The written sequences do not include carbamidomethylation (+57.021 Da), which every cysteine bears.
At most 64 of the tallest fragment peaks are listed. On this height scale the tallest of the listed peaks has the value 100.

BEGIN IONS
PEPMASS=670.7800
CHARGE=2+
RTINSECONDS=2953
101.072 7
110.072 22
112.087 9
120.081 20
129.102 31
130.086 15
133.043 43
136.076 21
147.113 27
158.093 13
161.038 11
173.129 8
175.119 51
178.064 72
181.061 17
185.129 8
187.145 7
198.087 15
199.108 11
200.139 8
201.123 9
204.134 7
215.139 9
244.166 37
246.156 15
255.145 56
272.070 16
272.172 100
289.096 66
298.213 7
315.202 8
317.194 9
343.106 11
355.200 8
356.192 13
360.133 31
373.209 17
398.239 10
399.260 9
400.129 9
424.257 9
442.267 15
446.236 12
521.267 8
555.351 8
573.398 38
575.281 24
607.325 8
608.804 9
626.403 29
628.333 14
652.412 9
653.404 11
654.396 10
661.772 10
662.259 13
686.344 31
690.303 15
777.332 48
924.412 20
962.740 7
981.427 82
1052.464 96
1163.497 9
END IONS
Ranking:
1) CQAGFSDEEAAR, probability 99%
Chemical formula: C53H81N17O22S
Error: -0.6 ppm
Share of listed intensity explained: 44%
Backbone bonds with an ion: 10 of 11
From protein: Zinc finger homeobox protein 3 (ZFHX3, Q15911)
Species: Homo sapiens
Neutral mass: 1339.545 Da
Fragment assignments: 175.119: y1; 246.156: y2; 317.194: y3; 446.236: y4; 575.281: y5; 690.303: y6; 777.332: y7; 924.412: y8; 981.427: y9; 1052.464: y10; 289.096: b2; 360.133: b3; 158.093: y1-NH3; 1163.497: y11-NH3; 272.070: b2-NH3; 343.106: b3-NH3; 400.129: b4-NH3; 133.043: a1; 661.772: parent-H2O^2; 101.072: Q immonium; 112.087: R-NH3 immonium; 120.081: F immonium

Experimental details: The biological material was derived from Homo sapiens. Proteins were subjected to digestion with trypsin. The fragments were produced by HCD.